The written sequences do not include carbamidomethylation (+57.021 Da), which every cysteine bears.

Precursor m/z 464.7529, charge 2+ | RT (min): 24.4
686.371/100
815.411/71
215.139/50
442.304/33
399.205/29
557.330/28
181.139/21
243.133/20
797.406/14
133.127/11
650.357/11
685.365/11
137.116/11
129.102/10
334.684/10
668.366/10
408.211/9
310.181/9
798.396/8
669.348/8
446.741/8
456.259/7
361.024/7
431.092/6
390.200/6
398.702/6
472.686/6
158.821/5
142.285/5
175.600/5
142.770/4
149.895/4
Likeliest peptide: LEEDK[+4.0251]ER[+6.0201], probability 99%
PTMs: a SILAC label on K5 and a heavy SILAC label on R7
Calculated mass: 927.4907 Da
Error: +0.6 ppm
Explained intensity: 77%
Bond coverage: 6 of 6
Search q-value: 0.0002
Source protein: Ensconsin (MAP7, Q14244)
Position in protein: 132-138
Organism: Homo sapiens
Observed mass: 927.491 Da
Residues whose order the peaks leave open: none
Fragment assignments: 181.139 [y1]; 215.139 [a2]; 243.133 [b2]; 310.181 [y2]; 334.684 [y5-H2O(2+)]; 399.205 [y6-H2O(2+)]; 408.211 [y6(2+)]; 442.304 [y3]; 557.330 [y4]; 668.366 [y5-H2O]; 669.348 [y5-NH3]; 686.371 [y5]; 797.406 [y6-H2O]; 798.396 [y6-NH3]; 815.411 [y6]

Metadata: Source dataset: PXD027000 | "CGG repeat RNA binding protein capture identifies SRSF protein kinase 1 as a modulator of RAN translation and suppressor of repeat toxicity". Material from Homo sapiens was analysed. The sample: strain: HEK293T; material: cells; extract: FLAG pull-down of PP7-tagged RNA. Digest: trypsin. Precursors were fragmented using HCD; instrument: Orbitrap Fusion.